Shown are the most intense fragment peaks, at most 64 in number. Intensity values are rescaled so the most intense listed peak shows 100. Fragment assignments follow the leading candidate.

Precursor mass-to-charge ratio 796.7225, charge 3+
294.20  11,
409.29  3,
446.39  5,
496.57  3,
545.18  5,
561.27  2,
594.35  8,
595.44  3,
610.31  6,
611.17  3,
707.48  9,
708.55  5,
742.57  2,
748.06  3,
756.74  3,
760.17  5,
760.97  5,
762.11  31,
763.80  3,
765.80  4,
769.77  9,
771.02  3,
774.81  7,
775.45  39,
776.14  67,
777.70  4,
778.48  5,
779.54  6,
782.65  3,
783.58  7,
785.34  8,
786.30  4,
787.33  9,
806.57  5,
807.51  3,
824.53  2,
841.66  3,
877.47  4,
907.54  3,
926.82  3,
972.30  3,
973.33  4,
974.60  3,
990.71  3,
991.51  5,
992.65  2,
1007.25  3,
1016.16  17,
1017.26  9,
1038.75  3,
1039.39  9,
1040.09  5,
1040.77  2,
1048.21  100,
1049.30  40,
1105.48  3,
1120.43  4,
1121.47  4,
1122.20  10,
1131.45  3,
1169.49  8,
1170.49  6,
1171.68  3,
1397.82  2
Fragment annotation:
* 1048.21 = b19++
* 775.45 = b7-H2O
* 294.20 = y2
* 1039.39 = b19-H2O++ or b19-NH3++
* 707.48 = y6
* 1169.49 = b10
* 594.35 = y5
* 610.31 = y11++
* 1170.49 = b10 isotope
* 991.51 = y9
* 545.18 = b5
* 806.57 = y7
* 708.55 = y6 isotope
* 877.47 = y8
* 990.71 = b18++
* 409.29 = y3
* 595.44 = y5 isotope
* 907.54 = b8
* 807.51 = y7 isotope
* 974.60 = y9-NH3
* 992.65 = y9 isotope
Candidate: SRSDVTM[Oxidation]NFDVENAVLGKDFK
Estimated confidence: almost certain, 99%
Elemental formula: C102H162N28O36S
Matched intensity: 42%
From protein: Coagulation factor XIII A chain (F13a1, Q8BH61)
Position in protein: 515-535
Taxon: Mus musculus
Residues whose order the peaks leave open: S1-V5, T6-N8, F9-D10, V11-E12, G17-K18, F20-K21

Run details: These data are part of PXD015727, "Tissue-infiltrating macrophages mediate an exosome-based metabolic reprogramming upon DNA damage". The material is from Mus musculus. Experimental condition: run type: fraction series; material: bone marrow-derived macrophage conditioned medium; medium: serum-free medium; time: 24 hours culture; extract: SDS-PAGE gel slices, in-gel trypsin digest. Protein cleavage by trypsin. The peptides were measured on LTQ Orbitrap. MS2 resolution: low (0.5 m/z tolerance).